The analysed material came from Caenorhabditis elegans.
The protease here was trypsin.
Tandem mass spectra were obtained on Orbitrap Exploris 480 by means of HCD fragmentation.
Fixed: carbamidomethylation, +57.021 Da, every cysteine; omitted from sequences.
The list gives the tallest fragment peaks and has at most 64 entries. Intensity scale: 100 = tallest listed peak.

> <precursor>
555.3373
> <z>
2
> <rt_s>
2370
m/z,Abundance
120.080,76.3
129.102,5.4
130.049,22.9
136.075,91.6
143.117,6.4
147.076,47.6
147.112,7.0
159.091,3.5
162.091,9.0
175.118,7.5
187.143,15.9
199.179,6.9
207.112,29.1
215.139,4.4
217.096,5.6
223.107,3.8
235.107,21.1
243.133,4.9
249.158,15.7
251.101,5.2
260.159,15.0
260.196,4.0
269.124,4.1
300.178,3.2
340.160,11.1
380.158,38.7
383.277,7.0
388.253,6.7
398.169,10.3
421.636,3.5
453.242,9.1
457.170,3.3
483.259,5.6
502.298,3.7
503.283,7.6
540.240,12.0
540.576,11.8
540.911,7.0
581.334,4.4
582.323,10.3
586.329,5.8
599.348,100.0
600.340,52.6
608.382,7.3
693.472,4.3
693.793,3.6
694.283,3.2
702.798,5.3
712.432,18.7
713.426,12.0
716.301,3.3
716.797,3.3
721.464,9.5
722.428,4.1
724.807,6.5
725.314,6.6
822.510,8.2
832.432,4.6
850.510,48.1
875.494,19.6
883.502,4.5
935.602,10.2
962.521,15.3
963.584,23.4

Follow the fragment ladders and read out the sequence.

The precursor ion at m/z 555.3373 carries charge 2+, so its neutral mass is 1108.660 Da.

y series, C-terminal residue first, counted from water plus a proton (19.018):
y1 147.076: +128.058 = Q
y2 260.159: +113.083 = L/I
y? 883.502: +623.343 = a gap of unknown composition
Subtracting the last y ion from MH+: 226.17 = a gap consistent with L/I + L/I

b ions: N-terminus first, starting mass one proton (1.007):
b? 383.277: +382.270 = a gap of unknown composition
b? 608.382: +225.105 = a gap that could be P + Q
b? 721.464: +113.082 = L/I
b? 850.510: +129.046 = E
b? 963.584: +113.074 = L/I
Delta (MH+ - H2O - last b): 128.07 = Q

Across the two ladders, b 383.277 to the complement of y 883.502: 156.10 = R

Reading, N- to C-terminus: [226.17]R[225.105]LELQ (unresolved stretches are given as masses). L = Leu or Ile.

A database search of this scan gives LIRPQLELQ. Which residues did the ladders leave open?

226.17 Da is LI, whose residues add up to 226.168.
225.105 Da is PQ, whose residues add up to 225.111.
Total: 1108.660 Da calculated, 1108.660 Da from the precursor.

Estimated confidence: 0.98
Fragment annotation:
y1-17 130.049
y1 147.076
a2 199.179
y2-17 243.133
y2 260.159
b3 383.277
b5 608.382
a6 693.472
b6 721.464
a7 822.510
b7 850.510
y7 883.502
a8 935.602
b8 963.584